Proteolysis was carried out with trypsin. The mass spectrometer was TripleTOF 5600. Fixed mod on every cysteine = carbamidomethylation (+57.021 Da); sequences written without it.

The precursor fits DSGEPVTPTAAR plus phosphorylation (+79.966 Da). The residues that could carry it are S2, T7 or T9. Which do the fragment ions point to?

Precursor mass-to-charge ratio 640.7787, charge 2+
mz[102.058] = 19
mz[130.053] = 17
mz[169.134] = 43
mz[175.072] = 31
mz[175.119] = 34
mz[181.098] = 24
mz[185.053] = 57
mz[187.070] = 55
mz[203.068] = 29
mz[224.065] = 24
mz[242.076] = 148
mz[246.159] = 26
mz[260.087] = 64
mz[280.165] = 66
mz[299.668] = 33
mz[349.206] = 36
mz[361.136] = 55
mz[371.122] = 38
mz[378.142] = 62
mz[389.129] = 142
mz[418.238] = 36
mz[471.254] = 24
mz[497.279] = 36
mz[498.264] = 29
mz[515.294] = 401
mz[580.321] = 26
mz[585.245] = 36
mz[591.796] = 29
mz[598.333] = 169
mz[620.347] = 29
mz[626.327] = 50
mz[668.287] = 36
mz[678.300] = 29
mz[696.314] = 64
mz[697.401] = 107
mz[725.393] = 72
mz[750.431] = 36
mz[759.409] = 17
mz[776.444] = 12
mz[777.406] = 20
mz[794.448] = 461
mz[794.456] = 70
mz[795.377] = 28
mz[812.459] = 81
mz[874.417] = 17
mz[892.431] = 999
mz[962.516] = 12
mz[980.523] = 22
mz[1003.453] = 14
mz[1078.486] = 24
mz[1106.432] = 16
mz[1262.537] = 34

The modification is placed on T7, which gives DSGEPVT[Phospho]PTAAR. The observation of y4 at 418.238 and y5 at 515.294 is consistent with T7 and inconsistent with T9. Checked against b3 at 260.087, b4 at 389.129 and y8 at 892.431: T7 fits, no fit for S2.

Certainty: 0.99
Interpreted peaks:
175.07: a2
175.12: y1
185.05: b2-H2O
187.07: internal-GE
203.07: b2
242.08: b3-H2O
246.16: y2
260.09: b3
299.67: y6-H3PO4 2+
349.21: y7-H3PO4 2+
361.14: a4
371.12: b4-H2O
378.14: internal-PVT[Phospho]
389.13: b4
418.24: y4
497.28: y5-H2O
498.26: y5-NH3
515.29: y5
585.25: b6
591.80: precursor-H3PO4 2+
598.33: y6-H3PO4
668.29: b7-H3PO4
678.30: y6-H2O
696.31: y6
697.40: y7-H3PO4
794.45: y8-H3PO4
795.38: y7
874.42: y8-H2O
892.43: y8
980.52: y10-H3PO4
1003.45: y9-H2O
1078.49: y10
1106.43: b11